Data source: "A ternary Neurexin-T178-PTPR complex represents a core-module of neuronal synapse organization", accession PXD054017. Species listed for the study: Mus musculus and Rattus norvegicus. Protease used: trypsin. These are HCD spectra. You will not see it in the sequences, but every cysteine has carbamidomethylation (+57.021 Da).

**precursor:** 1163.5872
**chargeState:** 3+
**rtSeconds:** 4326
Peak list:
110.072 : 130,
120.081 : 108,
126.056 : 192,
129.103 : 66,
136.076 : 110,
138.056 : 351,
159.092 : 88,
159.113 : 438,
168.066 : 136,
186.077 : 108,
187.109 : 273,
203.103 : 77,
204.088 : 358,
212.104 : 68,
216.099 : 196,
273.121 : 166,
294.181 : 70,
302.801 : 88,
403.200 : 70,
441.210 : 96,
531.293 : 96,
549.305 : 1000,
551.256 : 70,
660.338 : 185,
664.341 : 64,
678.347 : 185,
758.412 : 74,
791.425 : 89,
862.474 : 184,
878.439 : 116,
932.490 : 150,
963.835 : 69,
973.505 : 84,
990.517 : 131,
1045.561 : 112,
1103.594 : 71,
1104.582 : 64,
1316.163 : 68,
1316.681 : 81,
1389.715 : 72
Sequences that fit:
  SVSQGLTWTWSSLHTLDLSGNDIQAIEPGTFK (probable, 90%)
Formula: C156H238N40O51
Share of listed intensity explained: 62%
Backbone bonds with an ion: 9 of 31
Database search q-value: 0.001
Precursor neutral mass: 3487.740 Da
Identified fragments:
549.31 → y5
159.11 → a2
187.11 → b2
216.10 → SQ internal
660.34 → y6-H2O
678.35 → y6
862.47 → y8
273.12 → SQG internal
990.52 → y9
110.07 → Imm-H
120.08 → Imm-F
531.29 → y5-H2O
441.21 → b5-H2O
791.43 → y7
159.09 → Imm-W
973.51 → y9-NH3
1389.72 → y13
1103.59 → y10
294.18 → y2
403.20 → PGTF internal
129.10 → y1-H2O